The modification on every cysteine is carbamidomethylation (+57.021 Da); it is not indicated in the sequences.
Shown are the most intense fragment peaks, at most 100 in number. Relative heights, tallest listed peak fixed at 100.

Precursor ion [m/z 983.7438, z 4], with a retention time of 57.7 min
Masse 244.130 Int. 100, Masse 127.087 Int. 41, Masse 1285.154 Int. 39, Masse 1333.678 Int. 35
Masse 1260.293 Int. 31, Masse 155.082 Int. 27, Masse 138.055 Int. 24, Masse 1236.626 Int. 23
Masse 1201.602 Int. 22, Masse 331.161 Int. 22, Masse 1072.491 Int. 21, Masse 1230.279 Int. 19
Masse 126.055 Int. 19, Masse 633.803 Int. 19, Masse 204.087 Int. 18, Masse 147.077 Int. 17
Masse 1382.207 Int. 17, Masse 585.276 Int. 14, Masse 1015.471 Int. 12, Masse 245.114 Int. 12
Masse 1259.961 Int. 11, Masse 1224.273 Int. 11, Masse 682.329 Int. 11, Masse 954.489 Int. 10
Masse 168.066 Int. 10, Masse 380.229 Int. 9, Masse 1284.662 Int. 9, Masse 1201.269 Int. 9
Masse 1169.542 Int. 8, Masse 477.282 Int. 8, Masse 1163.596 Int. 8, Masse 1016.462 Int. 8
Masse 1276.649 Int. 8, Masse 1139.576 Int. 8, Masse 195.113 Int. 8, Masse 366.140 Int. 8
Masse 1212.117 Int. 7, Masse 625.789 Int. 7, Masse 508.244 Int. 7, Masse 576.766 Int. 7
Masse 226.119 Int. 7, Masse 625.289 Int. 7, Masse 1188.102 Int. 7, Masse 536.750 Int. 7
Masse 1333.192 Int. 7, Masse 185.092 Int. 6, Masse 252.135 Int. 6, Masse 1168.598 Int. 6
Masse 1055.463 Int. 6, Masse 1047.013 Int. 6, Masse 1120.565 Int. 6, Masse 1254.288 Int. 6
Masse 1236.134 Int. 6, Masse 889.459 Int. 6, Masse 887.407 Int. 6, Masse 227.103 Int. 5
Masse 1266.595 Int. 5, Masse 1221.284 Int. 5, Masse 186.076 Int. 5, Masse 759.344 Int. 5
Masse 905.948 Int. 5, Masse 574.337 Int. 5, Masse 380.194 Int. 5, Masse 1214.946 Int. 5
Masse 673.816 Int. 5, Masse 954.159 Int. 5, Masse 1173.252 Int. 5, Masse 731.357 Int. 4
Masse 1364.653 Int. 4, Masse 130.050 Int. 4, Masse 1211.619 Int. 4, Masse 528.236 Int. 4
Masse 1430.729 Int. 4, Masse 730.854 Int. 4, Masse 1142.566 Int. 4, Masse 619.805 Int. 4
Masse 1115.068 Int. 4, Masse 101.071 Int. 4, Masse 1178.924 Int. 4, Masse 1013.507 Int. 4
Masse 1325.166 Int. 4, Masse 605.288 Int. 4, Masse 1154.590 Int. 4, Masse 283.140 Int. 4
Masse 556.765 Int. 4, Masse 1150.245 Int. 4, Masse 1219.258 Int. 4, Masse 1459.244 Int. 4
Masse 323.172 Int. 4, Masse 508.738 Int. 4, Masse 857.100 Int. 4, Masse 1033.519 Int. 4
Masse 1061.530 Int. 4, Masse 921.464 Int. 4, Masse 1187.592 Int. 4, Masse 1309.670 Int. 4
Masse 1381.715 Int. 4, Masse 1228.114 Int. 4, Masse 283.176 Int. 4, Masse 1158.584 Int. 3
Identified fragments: 147.077 [y(1)]; 244.130 [y(2)]; 331.161 [y(3)]; 905.948 [y(18)^2+]; 1047.013 [y(21)^2+]; 1139.576 [y(23)^2+]; 1188.102 [y(24)^2+]; 1236.626 [y(25)^2+]; 1285.154 [y(26)^2+]; 857.100 [y(26)^3+]; 1333.678 [y(27)^2+]; 889.459 [y(27)^3+]; 1382.207 [y(28)^2+]; 1430.729 [y(29)^2+]; 954.159 [y(29)^3+]; 1459.244 [y(30)^2+]; 1259.961 [y(38)^3+]; 155.082 [b(2)]; 252.135 [b(3)]; 380.194 [b(4)]; 508.244 [b(5)]; 759.344 [b(8)]; 887.407 [b(9)]; 1015.471 [b(10)]; 1072.491 [b(11)]; 536.750 [b(11)^2+]; 1169.542 [b(12)]; 585.276 [b(12)^2+]; 1266.595 [b(13)]; 633.803 [b(13)^2+]; 682.329 [b(14)^2+]; 730.854 [b(15)^2+]; 1061.530 [b(22)^2+]; 1158.584 [b(24)^2+]; 1201.269 [b(37)^3+]; 1230.279 [b(38)^3+]; 130.050 [y(1)-NH3]; 226.119 [y(2)-H2O]; 227.103 [y(2)-NH3]; 1228.114 [y(25)-NH3^2+]; 1276.649 [y(26)-NH3^2+]; 1325.166 [y(27)-NH3^2+]; 1055.463 [b(11)-NH3]; 528.236 [b(11)-NH3^2+]; 576.766 [b(12)-NH3^2+]; 625.289 [b(13)-NH3^2+]; 673.816 [b(14)-NH3^2+]; 127.087 [a(2)]; 731.357 [a(8)]; 185.092 [int. SP]; 195.113 [int. PP]; 283.140 [int. QGP]; 283.176 [int. PGK]; 323.172 [int. PPQ]; 380.229 [int. PPGK]; 477.282 [int. PPPGK]; 574.337 [int. PPPPGK]; 101.071 [Q immonium]; 625.789 [b(13)-NH3^2+ isotope]; 954.489 [y(29)^3+ isotope]; 1201.602 [b(37)^3+ isotope]; 1260.293 [y(38)^3+ isotope]
Rank 1: GPPQQGGHQQGPPPPPPGKPQGPPPQGGRPQ(deam)GPPQGQSPQ
Probability correct: 35%
Lower-ranked matches: GPPQQGGHQQGPPPPPPGKPQGPPPQGGRPQGPPQ(deam)GQSPQ 30%; GPPQQGGHQQGPPPPPPGKPQGPPPQGGRPQGPPQGQ(deam)SPQ 30%
Same sequence; the site is what is uncertain.
Source protein: Salivary acidic proline-rich phosphoprotein 1/2 (PRH1, P02810)
Residues: 127-166
Protein's organism: Homo sapiens
Measured neutral mass: 3930.946 Da

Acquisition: Species: Homo sapiens. Sample conditions: material: stimulated saliva; extract: LysC and trypsin digest; method: nano-LC C18 reversed phase, Q Exactive HF, top12 DDA HCD. The technique used to fragment the peptides was HCD.